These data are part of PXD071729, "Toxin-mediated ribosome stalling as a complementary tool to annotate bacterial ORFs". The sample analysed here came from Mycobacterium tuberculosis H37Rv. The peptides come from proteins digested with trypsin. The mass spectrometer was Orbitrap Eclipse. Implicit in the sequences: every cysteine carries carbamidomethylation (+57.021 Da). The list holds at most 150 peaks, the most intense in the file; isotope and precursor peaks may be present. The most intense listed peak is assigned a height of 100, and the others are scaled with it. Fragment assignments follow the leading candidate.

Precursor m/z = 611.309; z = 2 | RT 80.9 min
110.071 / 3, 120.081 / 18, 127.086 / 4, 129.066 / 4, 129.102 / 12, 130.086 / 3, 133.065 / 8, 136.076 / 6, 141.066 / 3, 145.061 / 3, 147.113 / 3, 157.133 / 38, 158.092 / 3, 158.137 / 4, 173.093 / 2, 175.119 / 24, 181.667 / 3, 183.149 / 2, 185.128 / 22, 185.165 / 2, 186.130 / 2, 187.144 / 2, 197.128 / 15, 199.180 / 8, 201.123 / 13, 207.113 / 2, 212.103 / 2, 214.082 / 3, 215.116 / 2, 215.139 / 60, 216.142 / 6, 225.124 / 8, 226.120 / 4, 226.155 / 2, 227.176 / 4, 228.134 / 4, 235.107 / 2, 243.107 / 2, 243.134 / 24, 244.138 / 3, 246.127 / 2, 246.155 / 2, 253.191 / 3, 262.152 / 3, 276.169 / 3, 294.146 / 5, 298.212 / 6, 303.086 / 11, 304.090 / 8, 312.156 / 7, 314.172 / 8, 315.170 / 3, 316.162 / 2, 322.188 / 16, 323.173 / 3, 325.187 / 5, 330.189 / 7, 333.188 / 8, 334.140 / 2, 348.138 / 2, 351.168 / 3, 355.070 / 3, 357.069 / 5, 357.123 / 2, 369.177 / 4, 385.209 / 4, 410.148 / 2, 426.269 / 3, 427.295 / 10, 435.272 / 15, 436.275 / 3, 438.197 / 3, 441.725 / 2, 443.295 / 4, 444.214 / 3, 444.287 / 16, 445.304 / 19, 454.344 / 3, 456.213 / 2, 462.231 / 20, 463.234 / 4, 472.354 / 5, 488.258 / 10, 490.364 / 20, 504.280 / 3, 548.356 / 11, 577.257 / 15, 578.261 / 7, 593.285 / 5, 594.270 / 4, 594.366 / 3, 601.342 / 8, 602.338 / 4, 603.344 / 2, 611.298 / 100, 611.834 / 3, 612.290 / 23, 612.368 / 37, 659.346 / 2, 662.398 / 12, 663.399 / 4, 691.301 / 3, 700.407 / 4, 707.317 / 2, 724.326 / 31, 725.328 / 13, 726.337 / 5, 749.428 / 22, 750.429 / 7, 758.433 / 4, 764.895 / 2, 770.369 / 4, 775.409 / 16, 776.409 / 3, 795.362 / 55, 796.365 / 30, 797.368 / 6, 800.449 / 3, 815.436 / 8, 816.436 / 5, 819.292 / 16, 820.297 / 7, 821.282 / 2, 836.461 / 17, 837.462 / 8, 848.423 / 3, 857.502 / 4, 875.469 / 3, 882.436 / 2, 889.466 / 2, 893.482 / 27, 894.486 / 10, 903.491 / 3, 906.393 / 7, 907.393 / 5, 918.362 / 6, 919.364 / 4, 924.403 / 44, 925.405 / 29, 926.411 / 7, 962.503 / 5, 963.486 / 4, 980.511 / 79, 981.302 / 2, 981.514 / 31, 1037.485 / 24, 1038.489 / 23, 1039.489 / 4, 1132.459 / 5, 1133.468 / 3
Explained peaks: 120.081 [imm(F)], 157.133 [a2], 158.092 [y1-NH3], 158.137 [a2+i], 175.119 [y1], 185.128 [b2], 186.130 [b2+i], 246.155 [y2], 298.212 [b3], 314.172 [int LEA], 316.162 [y3-NH3], 333.188 [y3], 334.140 [int AFD], 462.231 [y4], 463.234 [y4+i], 577.257 [y5], 578.261 [y5+i], 724.326 [y6], 725.328 [y6+i], 726.337 [y6+2i], 795.362 [y7], 796.365 [y7+i], 797.368 [y7+2i], 906.393 [y8-H2O], 907.393 [y8-H2O+i], 924.403 [y8], 925.405 [y8+i], 926.411 [y8+2i], 1037.485 [y9], 1038.489 [y9+i], 1039.489 [y9+2i]
What it could be:
#1 ALLEAFDESAR (confidence 0.99)
Mods: none
Elemental formula: C53H84N14O19
Calculated mass: 1220.6037 Da
Explained intensity: 32%
Backbone bonds with an ion: 9 of 10
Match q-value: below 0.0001
Protein's organism: Mycobacterium tuberculosis
Residues whose order the peaks leave open: A1-L2
Another precursor seems to contribute: ELSGSSNLLFR/2 at m/z 611.82, with 243.134 [b2], 322.188 [y2], 435.272 [y3], 548.356 [y4], 662.398 [y5], 749.428 [y6], 836.461 [y7], 893.482 [y8], 980.511 [y9]